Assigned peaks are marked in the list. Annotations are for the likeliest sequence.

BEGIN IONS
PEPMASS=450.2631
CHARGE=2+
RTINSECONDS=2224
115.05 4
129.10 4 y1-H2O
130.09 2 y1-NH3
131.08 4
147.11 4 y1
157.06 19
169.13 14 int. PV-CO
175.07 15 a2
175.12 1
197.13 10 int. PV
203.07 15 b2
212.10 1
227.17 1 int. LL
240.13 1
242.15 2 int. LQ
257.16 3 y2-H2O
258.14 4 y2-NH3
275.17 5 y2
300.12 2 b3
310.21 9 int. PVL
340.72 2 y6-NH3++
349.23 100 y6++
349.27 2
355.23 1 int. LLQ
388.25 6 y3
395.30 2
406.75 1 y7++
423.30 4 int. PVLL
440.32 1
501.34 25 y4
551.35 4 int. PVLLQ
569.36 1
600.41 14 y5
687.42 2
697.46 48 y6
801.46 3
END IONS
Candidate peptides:
#1 SDPVLLQK, probability 99%
Chemical formula: C40H70N10O13 | Explained intensity: 88% | Cleavages seen: 7 of 7 | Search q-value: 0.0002 | Precursor neutral mass: 898.512 Da

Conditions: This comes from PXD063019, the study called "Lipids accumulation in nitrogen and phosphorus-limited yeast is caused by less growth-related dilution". The study covers Yarrowia lipolytica and Rhodotorula toruloides. Sample details: strain: IFO0880; material: cells; method: label-free data-dependent acquisition, Orbitrap Fusion Lumos. The peptides come from proteins digested with trypsin. Dissociation method: HCD.